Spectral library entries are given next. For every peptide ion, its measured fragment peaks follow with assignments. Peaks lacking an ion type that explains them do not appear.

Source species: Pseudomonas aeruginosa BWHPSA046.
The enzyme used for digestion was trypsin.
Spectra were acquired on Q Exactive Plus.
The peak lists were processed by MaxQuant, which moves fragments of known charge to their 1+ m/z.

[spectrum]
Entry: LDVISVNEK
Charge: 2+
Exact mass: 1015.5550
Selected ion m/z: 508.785
Mass	INTENSITY	assignment
72.082	662	V immonium
84.045	44	E-H2O immonium
84.081	94	K-NH3 immonium
86.097	999	L/I immonium
129.103	88	y(1)-H2O
130.087	43	y(1)-NH3
147.113	51	y(1)
185.165	299	VI-CO internal
201.123	219	a(2)
213.159	93	VI internal
229.118	335	b(2)
276.156	43	y(2)
328.187	169	b(3)
373.172	38	y(3)-NH3
390.198	142	y(3)
489.266	80	y(4)
576.298	508	y(5)
689.382	360	y(6)
788.450	297	y(7)
903.473	203	y(8)
ID confidence: firm, 99%

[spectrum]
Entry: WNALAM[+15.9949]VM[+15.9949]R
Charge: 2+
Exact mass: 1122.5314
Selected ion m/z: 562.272
Mass	INTENSITY	assignment
86.097	840	L/I immonium
158.093	112	y(1)-NH3
159.091	999	W immonium
175.119	509	y(1)
186.088	121	NA internal
284.103	491	b(2)-NH3
301.129	275	b(2)
355.139	134	b(3)-NH3
372.166	233	b(3)
504.259	133	y(4)-CH4SO
575.297	507	y(5)-CH4SO
639.294	448	y(5)
688.380	272	y(6)-CH4SO
752.379	242	y(6)
759.417	506	y(7)-CH4SO
823.413	345	y(7)
873.457	275	y(8)-CH4SO
937.459	174	y(8)
ID confidence: firm, 99%

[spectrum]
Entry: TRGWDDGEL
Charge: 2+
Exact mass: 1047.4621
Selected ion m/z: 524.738
Mass	INTENSITY	assignment
74.061	66	a(1)
84.045	123	E-H2O immonium
86.097	999	L/I immonium
102.055	252	E immonium
132.102	418	y(1)
159.092	55	W immonium
187.071	110	GE internal
243.133	118	y(2)-H2O
258.156	48	b(2)
501.254	59	b(4)
616.282	119	b(5)
731.308	169	b(6)
788.330	301	b(7)
889.375	161	a(8)
917.370	427	b(8)
ID confidence: firm, 99%

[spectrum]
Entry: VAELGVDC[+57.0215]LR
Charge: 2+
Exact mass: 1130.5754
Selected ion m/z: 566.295
Mass	INTENSITY	assignment
86.097	251	L/I immonium
102.055	74	E immonium
143.118	330	a(2)
171.113	526	b(2)
175.119	89	y(1)
201.087	100	AE internal
215.138	87	EL-CO internal
243.133	34	EL internal
300.155	350	b(3)
314.171	33	AEL internal
448.233	159	y(3)
563.259	313	y(4)
662.328	119	y(5)
719.348	999	y(6)
832.432	471	y(7)
943.468	33	y(8)-H2O
961.475	362	y(8)
1032.514	181	y(9)
1131.585	59	parent
ID confidence: firm, 99%

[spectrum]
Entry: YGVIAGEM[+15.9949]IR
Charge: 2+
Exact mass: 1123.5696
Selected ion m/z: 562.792
Mass	INTENSITY	assignment
84.045	117	E-H2O immonium
86.097	999	L/I immonium
102.056	68	E immonium
136.075	436	Y immonium
175.119	211	y(1)
221.092	454	b(2)
320.159	348	b(3)
557.302	153	y(5)-CH4SO
621.302	403	y(5)
628.341	284	y(6)-CH4SO
692.338	679	y(6)
741.426	345	y(7)-CH4SO
805.425	394	y(7)
897.511	77	y(9)-CH4SO
961.502	110	y(9)
ID confidence: firm, 99%